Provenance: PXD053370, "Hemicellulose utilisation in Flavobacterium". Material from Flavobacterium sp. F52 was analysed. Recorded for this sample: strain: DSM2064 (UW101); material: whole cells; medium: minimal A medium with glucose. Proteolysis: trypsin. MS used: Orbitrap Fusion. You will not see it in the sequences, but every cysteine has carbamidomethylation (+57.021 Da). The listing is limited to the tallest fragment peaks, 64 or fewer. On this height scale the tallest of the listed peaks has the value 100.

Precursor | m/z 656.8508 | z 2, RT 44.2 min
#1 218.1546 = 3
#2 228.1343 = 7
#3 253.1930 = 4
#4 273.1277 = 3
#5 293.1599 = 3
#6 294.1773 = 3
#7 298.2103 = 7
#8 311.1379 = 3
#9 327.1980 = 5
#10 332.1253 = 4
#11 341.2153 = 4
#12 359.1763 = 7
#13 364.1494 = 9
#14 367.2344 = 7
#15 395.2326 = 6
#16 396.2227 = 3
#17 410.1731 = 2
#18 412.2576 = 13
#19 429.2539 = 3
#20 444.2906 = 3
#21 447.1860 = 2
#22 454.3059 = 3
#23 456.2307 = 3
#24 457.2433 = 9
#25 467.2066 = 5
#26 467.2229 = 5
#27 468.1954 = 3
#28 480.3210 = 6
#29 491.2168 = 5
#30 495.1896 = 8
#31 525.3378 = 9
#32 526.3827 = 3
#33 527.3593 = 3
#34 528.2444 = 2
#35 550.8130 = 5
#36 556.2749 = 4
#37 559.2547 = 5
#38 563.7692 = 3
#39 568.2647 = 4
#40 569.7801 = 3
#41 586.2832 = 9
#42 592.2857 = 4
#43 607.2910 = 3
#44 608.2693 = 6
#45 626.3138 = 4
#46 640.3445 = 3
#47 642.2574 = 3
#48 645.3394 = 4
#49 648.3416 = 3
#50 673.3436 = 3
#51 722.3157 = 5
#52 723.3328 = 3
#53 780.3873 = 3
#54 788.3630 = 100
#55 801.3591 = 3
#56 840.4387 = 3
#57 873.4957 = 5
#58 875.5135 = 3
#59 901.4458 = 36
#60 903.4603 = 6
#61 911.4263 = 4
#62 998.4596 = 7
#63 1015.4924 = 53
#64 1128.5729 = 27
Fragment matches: {"228.1343": "internal LN", "294.1773": "y2", "298.2103": "b3", "311.1379": "internal YF", "332.1253": "internal MAE", "341.2153": "internal LLN", "359.1763": "internal NIM", "364.1494": "internal AEY", "395.2326": "b4-NH3", "412.2576": "b4", "457.2433": "y3", "495.1896": "internal MAEY", "525.3378": "b5", "556.2749": "y9-NH3^2+", "586.2832": "y4", "648.3416": "precursor-NH3^2+", "788.3630": "y6", "901.4458": "y7", "998.4596": "y8-NH3", "1015.4924": "y8", "1128.5729": "y9"}
Putative IDs: {"ALLNIMAEYFK": "secure, 99%"}
Mods: none
Molecular formula: C62H97N13O16S
Precursor error: -2.0 ppm
Matched intensity: 67%
Bonds covered: 7 of 10
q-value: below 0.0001